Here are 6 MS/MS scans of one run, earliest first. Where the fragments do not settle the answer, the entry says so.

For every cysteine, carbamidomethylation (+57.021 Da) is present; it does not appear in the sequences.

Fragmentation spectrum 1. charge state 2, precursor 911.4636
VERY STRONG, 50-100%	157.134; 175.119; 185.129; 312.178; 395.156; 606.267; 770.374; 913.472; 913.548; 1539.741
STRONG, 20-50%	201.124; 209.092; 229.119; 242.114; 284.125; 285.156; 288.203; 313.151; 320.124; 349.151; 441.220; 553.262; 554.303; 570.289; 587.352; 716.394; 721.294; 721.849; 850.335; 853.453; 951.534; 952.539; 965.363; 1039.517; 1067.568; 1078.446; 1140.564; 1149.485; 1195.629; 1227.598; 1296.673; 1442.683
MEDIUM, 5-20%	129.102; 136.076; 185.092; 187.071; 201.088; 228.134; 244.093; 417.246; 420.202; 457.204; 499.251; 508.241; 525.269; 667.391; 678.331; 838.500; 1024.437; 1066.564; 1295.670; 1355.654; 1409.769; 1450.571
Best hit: EPADLTQDNGLIIEHR at M+1
Certainty: near certain
Modified residues: none; Residues the ladder does not order: E1-L5, T6-Q7, N9-L11
Fragment annotation:
ion	m/z
y1	175.119
y2	312.178
y3	441.220
y4	554.303
y5	667.391
y8	951.534
y9	1066.564
y11	1295.670
y9-NH3++	525.269
b2-H2O	209.092
b4-H2O	395.156
b5-H2O	508.241
PAD internal	284.125
NGL internal	285.156
y8 iso1	952.539
y9 iso1	1067.568
y11 iso1	1296.673

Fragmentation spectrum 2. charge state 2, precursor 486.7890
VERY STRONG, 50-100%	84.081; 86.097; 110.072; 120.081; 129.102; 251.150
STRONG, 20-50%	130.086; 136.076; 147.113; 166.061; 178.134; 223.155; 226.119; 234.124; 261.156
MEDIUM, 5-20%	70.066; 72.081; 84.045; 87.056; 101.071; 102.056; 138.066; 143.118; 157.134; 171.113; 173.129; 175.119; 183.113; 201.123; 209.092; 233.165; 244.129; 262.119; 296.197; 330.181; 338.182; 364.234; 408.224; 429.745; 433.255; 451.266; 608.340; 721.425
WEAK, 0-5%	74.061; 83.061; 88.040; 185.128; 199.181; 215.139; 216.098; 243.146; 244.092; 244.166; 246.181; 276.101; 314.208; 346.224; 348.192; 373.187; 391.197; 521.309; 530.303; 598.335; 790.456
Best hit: LHLSLFNK at M+1
Certainty: near certain
Modified residues: none; Residues the ladder does not order: none
Fragment annotation:
ion	m/z
y1	147.113
y2	261.156
y3	408.224
y4	521.309
y5	608.340
y6	721.425
y7++	429.745
b2	251.150
b3	364.234
b4	451.266
y1-H2O	129.102
y1-NH3	130.086
y2-H2O	243.146
y2-NH3	244.129
y3-NH3	391.197
b3-H2O	346.224
b4-H2O	433.255
a2	223.155
LS-CO internal	173.129
LS-H2O internal	183.113
LS internal	201.123
FN-CO internal	234.124
FN internal	262.119
LSL-H2O internal	296.197
LSL internal	314.208
SLF-H2O internal	330.181
HLS internal	338.182
SLF internal	348.192
Imm-K-NH3	84.081
Imm-L/I	86.097
Imm-N	87.056
Imm-H	110.072
Imm-F	120.081

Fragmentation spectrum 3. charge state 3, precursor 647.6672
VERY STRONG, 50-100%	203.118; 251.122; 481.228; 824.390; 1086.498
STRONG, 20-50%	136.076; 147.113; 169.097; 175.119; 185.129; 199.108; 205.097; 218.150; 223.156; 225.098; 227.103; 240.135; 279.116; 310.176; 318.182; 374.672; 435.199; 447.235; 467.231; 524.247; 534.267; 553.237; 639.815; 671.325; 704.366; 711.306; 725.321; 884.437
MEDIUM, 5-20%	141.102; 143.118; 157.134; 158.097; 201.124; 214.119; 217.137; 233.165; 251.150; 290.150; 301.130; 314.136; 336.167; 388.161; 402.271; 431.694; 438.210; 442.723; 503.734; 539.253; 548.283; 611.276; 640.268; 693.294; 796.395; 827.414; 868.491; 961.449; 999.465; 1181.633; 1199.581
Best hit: FMIAAPEGGAQTHLDALAK
Certainty: very likely
Modified residues: none; Residues the ladder does not order: F1-M2, I3-A5, P6-E7, G8-Q11, T12-D15, A16-L17
Fragment annotation:
ion	m/z
y1	147.113
y2	218.150
y4	402.271
y8	868.491
y12	1181.633
y14++	704.366
b2	279.116
y2-NH3	201.124
a2	251.122

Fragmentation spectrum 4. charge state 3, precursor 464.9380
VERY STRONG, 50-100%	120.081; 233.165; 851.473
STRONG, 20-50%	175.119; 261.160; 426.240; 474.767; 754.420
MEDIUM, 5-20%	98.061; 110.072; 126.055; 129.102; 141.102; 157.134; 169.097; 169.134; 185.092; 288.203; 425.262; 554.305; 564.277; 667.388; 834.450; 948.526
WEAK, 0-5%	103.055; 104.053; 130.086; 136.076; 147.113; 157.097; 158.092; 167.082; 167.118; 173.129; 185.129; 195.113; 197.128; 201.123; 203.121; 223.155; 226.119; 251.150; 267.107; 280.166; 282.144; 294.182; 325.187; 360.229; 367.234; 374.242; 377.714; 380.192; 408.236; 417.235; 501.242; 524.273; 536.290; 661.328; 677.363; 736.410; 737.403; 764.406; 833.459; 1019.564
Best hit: IFLAPPSLEHLR
Certainty: near certain
Modified residues: none; Residues the ladder does not order: I1-F2
Fragment annotation:
ion	m/z
y1	175.119
y2	288.203
y3	425.262
y4	554.305
y5	667.388
y6	754.420
y6++	377.714
y7	851.473
y7++	426.240
y8	948.526
y8++	474.767
y9	1019.564
b2	261.160
b3	374.242
y1-NH3	158.092
y3-NH3	408.236
y4-H2O	536.290
y6-H2O	736.410
y7-H2O	833.459
y7-NH3	834.450
y7-H2O++	417.235
a2	233.165
AP-CO internal	141.102
PS-CO internal	157.097
LA-CO internal	157.134
PS-H2O internal	167.082
PP-CO internal	167.118
AP internal	169.097
SL-CO internal	173.129
PS internal	185.092
LA internal	185.129
PP internal	195.113
SL internal	201.123
HL-CO internal	223.155
HL internal	251.150
EH internal	267.107
PPS internal	282.144
LEH internal	380.192
PPSLE internal	524.273
PSLEH internal	564.277
PPSLEH internal	661.328
PSLEHL internal	677.363
Imm-H	110.072
Imm-F	120.081

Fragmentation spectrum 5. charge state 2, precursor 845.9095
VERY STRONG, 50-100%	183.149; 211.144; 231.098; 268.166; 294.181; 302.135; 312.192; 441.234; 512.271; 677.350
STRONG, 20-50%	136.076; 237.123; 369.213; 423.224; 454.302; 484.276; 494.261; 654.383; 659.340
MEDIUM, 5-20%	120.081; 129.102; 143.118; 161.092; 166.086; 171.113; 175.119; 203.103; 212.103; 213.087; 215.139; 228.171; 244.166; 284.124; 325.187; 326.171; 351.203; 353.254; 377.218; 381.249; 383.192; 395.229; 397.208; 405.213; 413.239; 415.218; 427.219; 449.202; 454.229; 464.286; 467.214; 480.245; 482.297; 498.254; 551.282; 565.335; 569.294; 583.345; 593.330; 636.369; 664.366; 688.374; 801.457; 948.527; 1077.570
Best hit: TSYDFEFINTIANR
Certainty: likely
Fragment annotation:
ion	m/z
y1	175.119
y6	688.374
y7	801.457
y8	948.527
y9	1077.570
a2	161.092
Imm-F	120.081
Imm-Y	136.076

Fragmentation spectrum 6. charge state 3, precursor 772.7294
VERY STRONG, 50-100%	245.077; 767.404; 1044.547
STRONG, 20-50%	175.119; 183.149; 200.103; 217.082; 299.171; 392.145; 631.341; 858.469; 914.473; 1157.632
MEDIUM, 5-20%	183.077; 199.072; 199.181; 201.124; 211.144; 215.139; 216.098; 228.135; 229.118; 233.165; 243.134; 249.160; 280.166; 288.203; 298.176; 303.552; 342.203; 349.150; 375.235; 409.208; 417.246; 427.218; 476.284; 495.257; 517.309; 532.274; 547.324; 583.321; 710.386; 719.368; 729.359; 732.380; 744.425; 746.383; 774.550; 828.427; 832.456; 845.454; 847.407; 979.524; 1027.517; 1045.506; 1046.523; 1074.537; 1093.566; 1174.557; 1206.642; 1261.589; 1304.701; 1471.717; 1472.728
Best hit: AQVVNAYVPLSEMFGYATSLR
Certainty: near certain
Modified residues: none; Residues the ladder does not order: A1-Q2, V4-A6, P9-L10
Fragment annotation:
ion	m/z
y1	175.119
y2	288.203
y3	375.235
y4	476.284
y5	547.324
y6	710.386
y7	767.404
y8	914.473
y9	1045.506
y10	1174.557
y11	1261.589
y13	1471.717
b2	200.103
b3	299.171
b6	583.321
b7	746.383
b8	845.454
b2-NH3	183.077
b5-NH3	495.257
b7-NH3	729.359
b8-NH3	828.427
PLS-H2O internal	280.166
PLS internal	298.176
NAY internal	349.150
PLSE internal	427.218
y13 iso1	1472.728

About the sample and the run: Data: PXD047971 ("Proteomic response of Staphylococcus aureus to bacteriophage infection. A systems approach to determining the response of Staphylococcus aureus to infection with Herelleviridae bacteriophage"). This one is from Staphylococcus aureus. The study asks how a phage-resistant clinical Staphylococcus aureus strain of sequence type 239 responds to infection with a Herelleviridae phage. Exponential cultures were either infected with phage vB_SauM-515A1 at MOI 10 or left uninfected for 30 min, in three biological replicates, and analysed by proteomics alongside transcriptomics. Recorded for this sample: strain: SA191REV (sequence type 239); material: cells; medium: LB. Proteins were subjected to digestion with trypsin. Data were collected on Q Exactive HF.